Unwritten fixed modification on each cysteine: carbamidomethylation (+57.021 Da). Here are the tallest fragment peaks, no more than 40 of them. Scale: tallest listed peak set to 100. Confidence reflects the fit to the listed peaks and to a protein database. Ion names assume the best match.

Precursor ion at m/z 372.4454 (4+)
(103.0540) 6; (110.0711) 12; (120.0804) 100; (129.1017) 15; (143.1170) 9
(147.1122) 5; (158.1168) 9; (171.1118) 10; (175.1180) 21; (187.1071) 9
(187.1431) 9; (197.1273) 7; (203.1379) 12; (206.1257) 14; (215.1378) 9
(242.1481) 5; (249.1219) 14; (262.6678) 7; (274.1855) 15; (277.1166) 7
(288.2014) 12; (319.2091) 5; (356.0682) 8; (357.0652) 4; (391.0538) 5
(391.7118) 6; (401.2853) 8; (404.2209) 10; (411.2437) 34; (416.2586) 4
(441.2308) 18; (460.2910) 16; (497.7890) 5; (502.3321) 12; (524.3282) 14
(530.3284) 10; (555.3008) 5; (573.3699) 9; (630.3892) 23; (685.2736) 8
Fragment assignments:
175.1180: y1 +R
274.1855: y2 +V
411.2437: y3 +H
206.1257: y3(2+)
524.3282: y4 +L
262.6678: y4(2+)
319.2091: y5(2+) +L
497.7890: y8(2+) +KND
555.3008: y9(2+) +D
404.2209: y10(3+) +T
277.1166: b2 +FE
249.1219: a2
110.0711: immonium H
120.0804: immonium F
Suggested sequence: FETDKNDLLHVR
Probability correct: 99%
Could also be: none
Elemental formula: C65H103N19O21
Monoisotopic mass: 1485.7576 Da
Precursor error: -3.4 ppm
Share of listed intensity explained: 51%
Bond coverage: 8 of 11

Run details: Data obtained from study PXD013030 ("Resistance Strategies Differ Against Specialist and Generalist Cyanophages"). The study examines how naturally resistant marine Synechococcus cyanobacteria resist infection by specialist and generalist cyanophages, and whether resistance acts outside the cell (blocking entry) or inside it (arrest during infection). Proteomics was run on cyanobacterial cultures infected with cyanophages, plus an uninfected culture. Sample details: organism: Synechococcus; treatment: cyanophage infection. Cleaved with trypsin. The mass spectrometer used was Q Exactive, with HCD as the fragmentation method.